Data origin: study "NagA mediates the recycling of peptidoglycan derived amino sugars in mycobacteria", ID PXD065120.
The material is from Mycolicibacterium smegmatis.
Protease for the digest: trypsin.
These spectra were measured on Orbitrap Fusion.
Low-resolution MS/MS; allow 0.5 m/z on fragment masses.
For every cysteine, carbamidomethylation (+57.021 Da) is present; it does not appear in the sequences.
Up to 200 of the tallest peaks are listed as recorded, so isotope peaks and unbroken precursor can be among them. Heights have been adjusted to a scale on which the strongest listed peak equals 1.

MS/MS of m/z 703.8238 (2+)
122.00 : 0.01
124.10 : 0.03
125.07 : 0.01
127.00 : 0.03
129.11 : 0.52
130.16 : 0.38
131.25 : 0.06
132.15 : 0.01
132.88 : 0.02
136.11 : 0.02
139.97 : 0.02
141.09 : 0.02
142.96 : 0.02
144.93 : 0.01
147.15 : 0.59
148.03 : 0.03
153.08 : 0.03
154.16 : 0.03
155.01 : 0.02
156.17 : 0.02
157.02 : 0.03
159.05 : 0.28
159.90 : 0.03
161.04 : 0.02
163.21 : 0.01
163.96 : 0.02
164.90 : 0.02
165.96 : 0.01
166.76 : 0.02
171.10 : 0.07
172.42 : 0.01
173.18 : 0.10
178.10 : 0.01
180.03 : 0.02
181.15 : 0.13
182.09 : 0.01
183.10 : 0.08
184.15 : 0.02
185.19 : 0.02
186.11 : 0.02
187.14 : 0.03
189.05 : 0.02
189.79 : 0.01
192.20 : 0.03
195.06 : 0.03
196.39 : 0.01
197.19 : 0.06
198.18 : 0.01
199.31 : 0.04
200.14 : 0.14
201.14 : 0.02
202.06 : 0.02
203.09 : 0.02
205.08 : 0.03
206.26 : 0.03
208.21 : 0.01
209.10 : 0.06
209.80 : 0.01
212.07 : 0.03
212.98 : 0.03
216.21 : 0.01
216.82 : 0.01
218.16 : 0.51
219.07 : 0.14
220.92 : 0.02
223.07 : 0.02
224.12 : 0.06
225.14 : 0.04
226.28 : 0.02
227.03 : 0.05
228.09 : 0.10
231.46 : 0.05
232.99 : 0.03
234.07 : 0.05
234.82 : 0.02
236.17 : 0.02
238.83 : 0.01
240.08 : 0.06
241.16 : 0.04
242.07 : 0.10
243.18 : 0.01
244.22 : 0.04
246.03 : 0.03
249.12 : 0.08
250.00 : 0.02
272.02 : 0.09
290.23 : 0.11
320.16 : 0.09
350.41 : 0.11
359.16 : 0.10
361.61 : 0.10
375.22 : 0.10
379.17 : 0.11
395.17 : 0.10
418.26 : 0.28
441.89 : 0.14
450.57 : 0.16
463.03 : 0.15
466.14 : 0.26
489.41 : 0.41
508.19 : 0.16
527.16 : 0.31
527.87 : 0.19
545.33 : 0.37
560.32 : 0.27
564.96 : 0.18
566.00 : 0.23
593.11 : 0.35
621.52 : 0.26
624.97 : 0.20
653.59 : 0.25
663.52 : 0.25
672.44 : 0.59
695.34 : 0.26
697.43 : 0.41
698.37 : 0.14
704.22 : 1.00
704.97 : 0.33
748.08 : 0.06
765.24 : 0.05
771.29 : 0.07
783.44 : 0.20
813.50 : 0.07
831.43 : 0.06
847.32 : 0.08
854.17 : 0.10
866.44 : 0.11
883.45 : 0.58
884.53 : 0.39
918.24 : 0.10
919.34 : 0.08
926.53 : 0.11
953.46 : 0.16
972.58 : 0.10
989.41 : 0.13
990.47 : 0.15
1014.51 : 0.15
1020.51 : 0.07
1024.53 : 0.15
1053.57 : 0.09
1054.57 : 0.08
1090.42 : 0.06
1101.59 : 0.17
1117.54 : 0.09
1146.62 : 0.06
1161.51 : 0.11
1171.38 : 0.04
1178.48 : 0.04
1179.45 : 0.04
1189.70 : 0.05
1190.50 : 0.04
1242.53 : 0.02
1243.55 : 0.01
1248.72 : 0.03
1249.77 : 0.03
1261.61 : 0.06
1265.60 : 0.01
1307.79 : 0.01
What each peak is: 147.15 y(1), 218.16 y(2), 418.26 y(4), 489.41 y(5), 560.32 y(6), 697.43 y(7), 883.45 y(9), 1117.54 y(11), 1248.72 y(12), 624.97 y(12)++, 653.59 y(13)++, 159.05 b(2), 290.23 b(3), 847.32 b(8), 918.24 b(9), 989.41 b(10), 129.11 y(1)-H2O, 200.14 y(2)-H2O, 866.44 y(9)-NH3, 141.09 b(2)-H2O, 272.02 b(3)-H2O, 359.16 b(4)-H2O, 1242.53 b(13)-H2O, 1161.51 a(12), 698.37 y(7) 13C, 884.53 y(9) 13C, 1243.55 b(13)-H2O 13C
Assignment: TGMSM[Oxidation]GEHAAVTAK (more likely than not); alternatively TGM[Oxidation]SMGEHAAVTAK (less likely)
Positional isomers that this scan does not fully resolve.
Organism: Mycolicibacterium smegmatis